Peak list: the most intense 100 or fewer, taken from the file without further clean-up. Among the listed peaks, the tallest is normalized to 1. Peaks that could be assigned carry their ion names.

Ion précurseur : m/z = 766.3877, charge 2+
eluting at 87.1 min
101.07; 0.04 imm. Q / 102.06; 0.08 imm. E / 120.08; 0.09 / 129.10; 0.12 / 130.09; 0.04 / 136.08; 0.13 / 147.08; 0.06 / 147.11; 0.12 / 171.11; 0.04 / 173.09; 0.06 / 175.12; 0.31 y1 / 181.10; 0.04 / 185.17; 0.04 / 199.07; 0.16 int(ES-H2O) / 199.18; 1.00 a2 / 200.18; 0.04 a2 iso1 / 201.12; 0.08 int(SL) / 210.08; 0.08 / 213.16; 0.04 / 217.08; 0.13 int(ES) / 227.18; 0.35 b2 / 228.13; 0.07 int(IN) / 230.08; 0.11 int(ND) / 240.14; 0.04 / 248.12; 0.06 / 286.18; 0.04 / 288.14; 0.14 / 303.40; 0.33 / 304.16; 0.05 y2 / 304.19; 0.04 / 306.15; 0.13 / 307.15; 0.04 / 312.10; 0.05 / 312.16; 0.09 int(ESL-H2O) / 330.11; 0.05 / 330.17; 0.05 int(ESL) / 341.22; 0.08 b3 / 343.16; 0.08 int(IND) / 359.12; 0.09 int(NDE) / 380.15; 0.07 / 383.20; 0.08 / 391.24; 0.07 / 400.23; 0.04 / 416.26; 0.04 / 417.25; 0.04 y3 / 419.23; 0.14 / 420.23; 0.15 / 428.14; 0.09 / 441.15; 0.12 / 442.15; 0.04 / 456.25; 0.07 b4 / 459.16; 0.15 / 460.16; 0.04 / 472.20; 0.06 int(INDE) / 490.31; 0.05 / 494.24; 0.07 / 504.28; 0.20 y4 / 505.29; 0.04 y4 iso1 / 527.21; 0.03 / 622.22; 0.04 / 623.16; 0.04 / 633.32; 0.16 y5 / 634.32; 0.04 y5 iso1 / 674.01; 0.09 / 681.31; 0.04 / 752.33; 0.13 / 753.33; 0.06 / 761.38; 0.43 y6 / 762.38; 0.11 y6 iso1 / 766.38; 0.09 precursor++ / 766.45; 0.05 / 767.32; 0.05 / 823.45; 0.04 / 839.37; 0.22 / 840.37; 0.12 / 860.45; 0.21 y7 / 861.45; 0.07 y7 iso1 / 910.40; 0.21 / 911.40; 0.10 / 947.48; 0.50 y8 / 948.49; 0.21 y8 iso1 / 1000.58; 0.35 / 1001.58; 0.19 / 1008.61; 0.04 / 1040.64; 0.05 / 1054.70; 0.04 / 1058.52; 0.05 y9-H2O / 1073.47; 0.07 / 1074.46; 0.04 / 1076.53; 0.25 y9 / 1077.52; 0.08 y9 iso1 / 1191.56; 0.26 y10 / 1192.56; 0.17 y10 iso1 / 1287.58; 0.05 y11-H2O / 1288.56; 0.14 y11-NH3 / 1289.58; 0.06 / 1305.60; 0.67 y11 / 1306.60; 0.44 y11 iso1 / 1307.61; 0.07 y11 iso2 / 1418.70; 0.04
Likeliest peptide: IINDESVQESLER, 0.99
Calculated mass: 1530.7526 Da | Precursor mass error: +5.4 ppm | Cleavages seen: 11 of 12 | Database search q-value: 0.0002 | Taxon: Drosophila melanogaster | Measured neutral mass: 1530.761 Da

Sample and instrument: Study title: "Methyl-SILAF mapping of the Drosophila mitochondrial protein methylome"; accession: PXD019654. Taxonomy: Drosophila melanogaster. Proteins were proteolysed with trypsin. The fragmentation method was HCD.